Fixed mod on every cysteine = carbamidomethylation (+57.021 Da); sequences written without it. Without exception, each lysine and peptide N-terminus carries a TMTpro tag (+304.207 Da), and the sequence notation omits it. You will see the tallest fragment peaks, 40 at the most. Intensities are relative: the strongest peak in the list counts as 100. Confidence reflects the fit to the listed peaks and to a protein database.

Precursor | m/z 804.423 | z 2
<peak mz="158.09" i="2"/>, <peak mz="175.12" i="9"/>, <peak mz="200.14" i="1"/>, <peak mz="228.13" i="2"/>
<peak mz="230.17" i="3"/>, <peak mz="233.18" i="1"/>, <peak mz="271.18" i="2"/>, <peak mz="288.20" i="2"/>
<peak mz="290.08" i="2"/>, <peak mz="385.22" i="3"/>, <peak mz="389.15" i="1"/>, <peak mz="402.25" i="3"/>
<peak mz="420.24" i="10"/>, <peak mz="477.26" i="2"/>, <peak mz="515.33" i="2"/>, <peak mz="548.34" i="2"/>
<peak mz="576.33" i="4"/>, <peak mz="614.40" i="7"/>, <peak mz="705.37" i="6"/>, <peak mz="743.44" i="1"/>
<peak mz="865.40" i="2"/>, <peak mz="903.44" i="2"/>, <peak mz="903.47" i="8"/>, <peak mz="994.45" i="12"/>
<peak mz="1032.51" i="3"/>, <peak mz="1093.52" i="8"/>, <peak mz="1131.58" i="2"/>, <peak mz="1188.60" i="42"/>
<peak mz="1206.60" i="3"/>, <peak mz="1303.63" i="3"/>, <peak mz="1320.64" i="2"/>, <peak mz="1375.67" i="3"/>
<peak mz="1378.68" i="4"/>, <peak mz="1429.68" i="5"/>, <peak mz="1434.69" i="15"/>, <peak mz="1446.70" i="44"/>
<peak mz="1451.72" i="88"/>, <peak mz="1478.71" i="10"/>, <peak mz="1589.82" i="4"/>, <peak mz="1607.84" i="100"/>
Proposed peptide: DGVECEVINLR
Probability: 99%
PTMs: only the fixed ones
Formula: C61[13C]7H115N17[15N]2O23S
Bond coverage: 10 of 10
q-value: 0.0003
Protein: Pyruvate dehydrogenase E1 component subunit beta (PDHB, A0A9F2MZQ7)
Species: Python bivittatus
Residues whose order the peaks leave open: none
Fragment assignments:
y1-NH3	158.09
y1	175.12
y2-NH3	271.18
y2	288.20
y3-NH3	385.22
internal VEC	389.15
y3	402.25
b1	420.24
b2	477.26
y4	515.33
a3	548.34
b3	576.33
y5	614.40
b4	705.37
y6	743.44
b5	865.40
y7	903.47
b6	994.45
y8	1032.51
b7	1093.52
y9	1131.58
y10	1188.60
b8	1206.60
b9	1320.64
precursor	1607.84

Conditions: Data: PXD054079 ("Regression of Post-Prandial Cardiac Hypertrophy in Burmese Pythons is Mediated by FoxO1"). Source species: Python bivittatus. Conditions of this sample: material: heart ventricle tissue; mixed: pooled feeding timepoints (TMT multiplex). The protein sample was treated with trypsin for digestion. Spectrometer: Q Exactive HF-X. The peak lists were processed by MaxQuant, which moves fragments of known charge to their 1+ m/z.